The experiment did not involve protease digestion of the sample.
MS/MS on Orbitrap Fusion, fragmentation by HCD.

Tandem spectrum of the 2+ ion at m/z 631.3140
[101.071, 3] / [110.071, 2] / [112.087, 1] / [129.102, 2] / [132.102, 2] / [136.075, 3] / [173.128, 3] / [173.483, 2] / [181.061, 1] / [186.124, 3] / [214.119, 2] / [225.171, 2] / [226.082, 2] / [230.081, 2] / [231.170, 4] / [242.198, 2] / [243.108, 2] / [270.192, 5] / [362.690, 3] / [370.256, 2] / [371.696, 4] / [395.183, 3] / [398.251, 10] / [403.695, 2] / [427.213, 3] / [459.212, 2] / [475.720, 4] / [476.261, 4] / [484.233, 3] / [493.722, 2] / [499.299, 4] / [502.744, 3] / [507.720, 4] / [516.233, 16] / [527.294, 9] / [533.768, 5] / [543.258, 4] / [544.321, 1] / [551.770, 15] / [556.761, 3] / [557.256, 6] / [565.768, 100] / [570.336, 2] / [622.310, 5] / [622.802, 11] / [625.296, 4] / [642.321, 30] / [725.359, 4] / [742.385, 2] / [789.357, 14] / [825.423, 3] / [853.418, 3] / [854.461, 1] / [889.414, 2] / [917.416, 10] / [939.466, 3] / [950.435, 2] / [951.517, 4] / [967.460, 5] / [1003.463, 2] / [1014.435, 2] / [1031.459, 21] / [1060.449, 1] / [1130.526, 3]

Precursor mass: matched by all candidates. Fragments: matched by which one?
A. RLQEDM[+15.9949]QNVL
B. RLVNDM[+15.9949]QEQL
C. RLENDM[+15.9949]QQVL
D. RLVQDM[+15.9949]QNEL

RLQEDM[+15.9949]QNVL, listed as A.

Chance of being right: 99%
Peak assignments: {"y(1) +L": 132.102, "y(2) +V": 231.170, "b(2) +RL": 270.192, "b(3) +Q": 398.251, "b(4) +E": 527.294, "b(5) +D": 642.321, "b(6) +M[+15.9949]": 789.357, "b(6)++": 395.183, "b(7) +Q": 917.416, "b(7)++": 459.212, "b(8) +N": 1031.459, "b(8)++": 516.233, "b(9) +V": 1130.526, "b(9)++": 565.768, "b(5)-NH3": 625.296, "b(6)-CH4SO": 725.359, "b(7)-CH4SO": 853.418, "b(8)-CH4SO": 967.460, "b(8)-NH3": 1014.435, "b(8)-NH3++": 507.720, "b(9)-H2O++": 556.761, "b(9)-NH3++": 557.256, "a(2)": 242.198, "a(3)": 370.256, "a(4)": 499.299, "a(8)": 1003.463, "precursor-H2O++": 622.310, "precursor-NH3++": 622.802, "internal-NV-CO": 186.124, "internal-NV": 214.119, "internal-QN": 243.108, "imm(Q)": 101.071, "imm(R-NH3)": 112.087}